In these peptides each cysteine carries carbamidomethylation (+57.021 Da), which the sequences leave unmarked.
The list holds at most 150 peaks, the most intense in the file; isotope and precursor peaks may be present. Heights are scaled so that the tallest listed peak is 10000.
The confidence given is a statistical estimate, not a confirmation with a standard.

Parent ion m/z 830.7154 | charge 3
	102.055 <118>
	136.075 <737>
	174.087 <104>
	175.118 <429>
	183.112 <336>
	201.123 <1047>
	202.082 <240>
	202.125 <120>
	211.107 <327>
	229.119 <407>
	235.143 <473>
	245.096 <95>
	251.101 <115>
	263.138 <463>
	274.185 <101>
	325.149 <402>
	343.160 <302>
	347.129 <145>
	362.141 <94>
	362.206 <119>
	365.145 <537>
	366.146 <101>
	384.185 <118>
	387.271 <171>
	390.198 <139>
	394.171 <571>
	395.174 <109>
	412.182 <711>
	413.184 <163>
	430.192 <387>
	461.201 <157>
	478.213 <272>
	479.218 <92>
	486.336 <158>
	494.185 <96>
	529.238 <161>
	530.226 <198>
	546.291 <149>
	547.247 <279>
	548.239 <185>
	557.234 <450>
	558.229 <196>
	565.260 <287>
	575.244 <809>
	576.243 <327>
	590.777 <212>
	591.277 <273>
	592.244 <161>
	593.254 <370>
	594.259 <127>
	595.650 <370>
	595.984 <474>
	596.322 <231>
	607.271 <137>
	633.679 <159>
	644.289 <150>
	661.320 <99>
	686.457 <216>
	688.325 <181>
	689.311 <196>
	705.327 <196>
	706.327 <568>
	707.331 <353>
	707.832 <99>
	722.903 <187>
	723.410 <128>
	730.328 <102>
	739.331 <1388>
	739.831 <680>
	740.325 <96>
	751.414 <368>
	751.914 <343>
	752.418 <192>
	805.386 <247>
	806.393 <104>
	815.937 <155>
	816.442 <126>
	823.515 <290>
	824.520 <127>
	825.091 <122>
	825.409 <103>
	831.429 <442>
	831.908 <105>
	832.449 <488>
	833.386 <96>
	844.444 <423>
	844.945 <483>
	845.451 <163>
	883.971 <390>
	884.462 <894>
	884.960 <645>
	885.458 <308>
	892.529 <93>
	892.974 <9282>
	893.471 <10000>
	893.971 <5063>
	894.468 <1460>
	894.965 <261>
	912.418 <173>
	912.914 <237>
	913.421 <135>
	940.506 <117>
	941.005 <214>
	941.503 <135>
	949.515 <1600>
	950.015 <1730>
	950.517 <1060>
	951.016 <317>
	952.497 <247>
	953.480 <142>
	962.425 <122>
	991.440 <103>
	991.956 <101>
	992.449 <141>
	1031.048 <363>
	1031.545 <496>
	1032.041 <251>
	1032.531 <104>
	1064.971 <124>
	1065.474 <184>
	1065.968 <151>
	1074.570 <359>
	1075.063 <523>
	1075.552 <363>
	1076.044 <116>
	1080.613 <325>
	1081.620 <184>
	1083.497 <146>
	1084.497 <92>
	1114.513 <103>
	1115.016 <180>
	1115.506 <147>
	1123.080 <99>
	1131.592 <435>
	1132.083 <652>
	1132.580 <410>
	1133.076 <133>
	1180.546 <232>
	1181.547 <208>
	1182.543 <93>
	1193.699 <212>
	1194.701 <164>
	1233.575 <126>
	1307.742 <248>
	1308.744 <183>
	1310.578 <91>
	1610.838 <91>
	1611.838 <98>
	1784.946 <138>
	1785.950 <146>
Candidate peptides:
1. YVVM(+15.99)SAPSKDDTPMFVCGVNEK [fairly confident]
Modified residues: oxidation on M4
Share of listed intensity explained: 9%
Backbone bonds with an ion: 10 of 21
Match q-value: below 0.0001
Annotated peaks:
390.198 → y3
546.291 → y5
706.327 → y6
805.386 → y7
1083.497 → y9
1180.546 → y10
590.777 → y10++
912.418 → y16++
991.440 → y18++
1064.971 → y19++
1114.513 → y20++
263.138 → b2
362.206 → b3
1310.578 → b12
1065.474 → y9-H2O
833.386 → b8-H2O
235.143 → a2
102.055 → immonium E
136.075 → immonium Y
591.277 → y10++ 13C
707.331 → y6 13C
806.393 → y7 13C
912.914 → y16++ 13C
913.421 → y16++ 13C2
1084.497 → y9 13C
1115.016 → y20++ 13C
1181.547 → y10 13C
1182.543 → y10 13C2
Looks chimeric with: EVNSYIPGEGHNLQEHSIVLVR/3 at m/z 830.76, with y1 175.118, b2 229.119, y2 274.185, b3 343.160, y3 387.271, b4 430.192, y4 486.336, b5 593.254, y6 686.457, y7 823.515, y9 1080.613, y10 1193.699, y11 1307.742, y16 1784.946

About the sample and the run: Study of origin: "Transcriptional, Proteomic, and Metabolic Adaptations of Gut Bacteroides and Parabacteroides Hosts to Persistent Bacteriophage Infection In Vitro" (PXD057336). The digestion used trypsin. Precursors were fragmented using HCD; instrument: Orbitrap Exploris 480.